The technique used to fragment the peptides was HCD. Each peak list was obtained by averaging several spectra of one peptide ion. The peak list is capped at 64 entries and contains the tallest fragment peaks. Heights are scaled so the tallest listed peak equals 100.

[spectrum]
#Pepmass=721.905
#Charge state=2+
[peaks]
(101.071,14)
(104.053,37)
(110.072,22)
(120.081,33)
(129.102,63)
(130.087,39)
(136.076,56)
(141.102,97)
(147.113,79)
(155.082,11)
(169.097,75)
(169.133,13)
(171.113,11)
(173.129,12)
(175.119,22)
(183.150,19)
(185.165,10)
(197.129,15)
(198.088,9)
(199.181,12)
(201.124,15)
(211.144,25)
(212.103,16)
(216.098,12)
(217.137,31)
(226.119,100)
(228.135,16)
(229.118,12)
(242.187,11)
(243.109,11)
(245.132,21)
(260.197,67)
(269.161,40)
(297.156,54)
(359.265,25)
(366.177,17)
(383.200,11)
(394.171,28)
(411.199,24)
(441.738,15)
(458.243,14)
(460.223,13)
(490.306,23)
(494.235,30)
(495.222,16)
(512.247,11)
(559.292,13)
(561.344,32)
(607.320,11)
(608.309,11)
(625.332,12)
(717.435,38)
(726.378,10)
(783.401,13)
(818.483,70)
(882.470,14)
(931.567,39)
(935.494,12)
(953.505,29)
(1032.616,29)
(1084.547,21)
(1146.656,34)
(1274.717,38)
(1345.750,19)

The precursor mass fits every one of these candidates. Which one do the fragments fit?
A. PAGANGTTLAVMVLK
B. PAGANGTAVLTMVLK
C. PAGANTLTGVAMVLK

(C)
Compare the matched b and y ions: 15 for A, 14 for B and 23 for C.

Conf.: very high
Labelled peaks:
| m/z | ion |
|---|---|
| 226.119 | b3 |
| 141.102 | a2 |
| 147.113 | y1 |
| 169.097 | b2 |
| 818.483 | y8 |
| 260.197 | y2 |
| 129.102 | y1-H2O |
| 297.156 | b4 |
| 269.161 | a4 |
| 130.087 | y1-NH3 |
| 931.567 | y9 |
| 717.435 | y7 |
| 1274.717 | y13 |
| 104.053 | M immonium |
| 1146.656 | y11 |
| 561.344 | y5 |
| 494.235 | b6-H2O |
| 1032.616 | y10 |
| 953.505 | b11 |
| 394.171 | b5-NH3 |
| 359.265 | y3 |
| 411.199 | b5 |
| 490.306 | y4 |
| 1084.547 | b12 |
| 1345.750 | y14 |
| 495.222 | b6-NH3 |
| 228.135 | GVA internal |
| 882.470 | b10 |
| 783.401 | b9 |
| 216.098 | NT internal |
| 935.494 | b11-H2O |
| 625.332 | b7 |
| 242.187 | y2-H2O |
| 512.247 | b6 |
| 243.109 | GAN internal |
| 383.200 | a5 |
| 608.309 | b7-NH3 |
| 607.320 | b7-H2O |
| 171.113 | VA internal |
| 726.378 | b8 |
| 198.088 | NT-H2O internal |